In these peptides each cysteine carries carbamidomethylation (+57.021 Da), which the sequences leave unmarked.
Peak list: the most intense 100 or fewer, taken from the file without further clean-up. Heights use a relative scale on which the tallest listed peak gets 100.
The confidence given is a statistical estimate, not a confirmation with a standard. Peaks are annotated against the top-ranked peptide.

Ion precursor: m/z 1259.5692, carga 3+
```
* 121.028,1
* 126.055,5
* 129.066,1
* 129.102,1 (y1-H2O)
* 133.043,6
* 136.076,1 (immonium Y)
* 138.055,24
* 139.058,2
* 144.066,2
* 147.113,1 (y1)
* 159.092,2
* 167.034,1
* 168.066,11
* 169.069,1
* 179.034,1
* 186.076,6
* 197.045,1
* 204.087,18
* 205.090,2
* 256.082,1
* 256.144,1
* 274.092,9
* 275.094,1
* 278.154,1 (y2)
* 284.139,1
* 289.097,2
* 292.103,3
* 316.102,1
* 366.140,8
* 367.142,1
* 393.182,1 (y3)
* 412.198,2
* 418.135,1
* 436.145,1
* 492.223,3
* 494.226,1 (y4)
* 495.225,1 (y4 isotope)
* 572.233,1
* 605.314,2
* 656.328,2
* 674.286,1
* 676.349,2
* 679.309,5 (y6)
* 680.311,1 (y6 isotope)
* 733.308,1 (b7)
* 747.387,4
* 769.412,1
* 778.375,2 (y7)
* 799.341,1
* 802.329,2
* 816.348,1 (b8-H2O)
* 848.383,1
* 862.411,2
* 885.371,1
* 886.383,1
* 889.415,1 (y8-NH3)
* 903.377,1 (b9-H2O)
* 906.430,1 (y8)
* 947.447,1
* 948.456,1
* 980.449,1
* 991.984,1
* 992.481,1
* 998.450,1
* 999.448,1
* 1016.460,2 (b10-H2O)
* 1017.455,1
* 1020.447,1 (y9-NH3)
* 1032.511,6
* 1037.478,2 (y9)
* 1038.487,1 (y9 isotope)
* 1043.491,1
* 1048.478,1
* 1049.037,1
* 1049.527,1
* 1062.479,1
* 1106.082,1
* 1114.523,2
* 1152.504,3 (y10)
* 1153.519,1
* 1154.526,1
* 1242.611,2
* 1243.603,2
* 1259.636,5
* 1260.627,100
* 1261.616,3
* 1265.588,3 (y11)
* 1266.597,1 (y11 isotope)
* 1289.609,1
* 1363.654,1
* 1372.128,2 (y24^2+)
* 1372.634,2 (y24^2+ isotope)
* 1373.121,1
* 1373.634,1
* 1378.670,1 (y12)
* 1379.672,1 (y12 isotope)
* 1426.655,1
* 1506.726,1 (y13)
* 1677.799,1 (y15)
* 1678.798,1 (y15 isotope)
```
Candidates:
1) SDVNTDTTSLPNSDM[Oxidation]LQTYGNQLLDMQVGQTDMK (90%)
Chemical formula: C154H250N42O62S3; Explained intensity: 13%; Bonds covered: 15 of 33; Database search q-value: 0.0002; Protein match: Vitellogenin domain-containing protein (apobb.1, A0A8C4GX89); Residues: 1154-1187; Order not fixed by the main ion series: S1-T7, T8-L10, P11-Y19, G20-N21, G29-Q30

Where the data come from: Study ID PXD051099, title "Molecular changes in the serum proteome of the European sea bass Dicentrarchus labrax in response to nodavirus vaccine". The biological source of the sample is Dicentrarchus labrax. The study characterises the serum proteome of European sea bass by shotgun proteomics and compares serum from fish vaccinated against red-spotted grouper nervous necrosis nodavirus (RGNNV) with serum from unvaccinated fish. The sample: material: blood serum. The protease used was trypsin. Tandem mass spectra were obtained on Orbitrap Exploris 480.